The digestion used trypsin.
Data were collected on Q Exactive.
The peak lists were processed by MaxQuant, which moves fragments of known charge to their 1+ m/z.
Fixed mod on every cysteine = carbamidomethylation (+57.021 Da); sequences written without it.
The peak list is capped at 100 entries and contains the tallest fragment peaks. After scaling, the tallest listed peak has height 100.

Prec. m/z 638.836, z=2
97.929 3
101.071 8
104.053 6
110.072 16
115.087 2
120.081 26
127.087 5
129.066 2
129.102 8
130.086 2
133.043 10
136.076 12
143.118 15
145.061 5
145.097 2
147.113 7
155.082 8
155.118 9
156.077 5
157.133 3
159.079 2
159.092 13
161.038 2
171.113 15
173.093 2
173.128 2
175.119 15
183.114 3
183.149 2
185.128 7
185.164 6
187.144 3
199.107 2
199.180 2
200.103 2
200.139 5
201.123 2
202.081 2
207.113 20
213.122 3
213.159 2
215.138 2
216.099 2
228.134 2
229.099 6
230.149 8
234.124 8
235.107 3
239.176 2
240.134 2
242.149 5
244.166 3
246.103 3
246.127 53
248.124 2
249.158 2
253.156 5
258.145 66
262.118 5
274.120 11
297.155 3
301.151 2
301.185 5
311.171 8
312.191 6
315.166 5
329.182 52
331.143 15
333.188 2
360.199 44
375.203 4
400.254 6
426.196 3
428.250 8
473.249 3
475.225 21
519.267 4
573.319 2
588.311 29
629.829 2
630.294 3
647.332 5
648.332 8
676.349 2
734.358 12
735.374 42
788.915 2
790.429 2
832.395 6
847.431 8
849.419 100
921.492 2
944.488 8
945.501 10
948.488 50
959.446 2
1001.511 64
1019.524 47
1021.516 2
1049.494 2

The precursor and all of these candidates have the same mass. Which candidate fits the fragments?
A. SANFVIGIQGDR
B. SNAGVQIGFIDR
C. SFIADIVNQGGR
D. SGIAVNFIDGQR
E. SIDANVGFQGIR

Option D.

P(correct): 0.99
Fragment ions:
175.119 → y1+
360.199 → y3+
475.225 → y4+
588.311 → y5+
735.374 → y6+
849.419 → y7+
948.488 → y8+
1019.524 → y9+
145.061 → b2+
258.145 → b3+
329.182 → b4+
428.250 → b5+
832.395 → y7-NH3+
1001.511 → y9-H2O+
240.134 → b3-H2O+
311.171 → b4-H2O+
230.149 → a3+
301.185 → a4+
400.254 → a5+
629.829 → prec-H2O++
143.118 → internal-GI-CO
157.133 → internal-IA-CO
171.113 → internal-GI
185.128 → internal-IA
234.124 → internal-NF-CO
242.149 → internal-GIA
262.118 → internal-NF
375.203 → internal-NFI
101.071 → Q immonium
120.081 → F immonium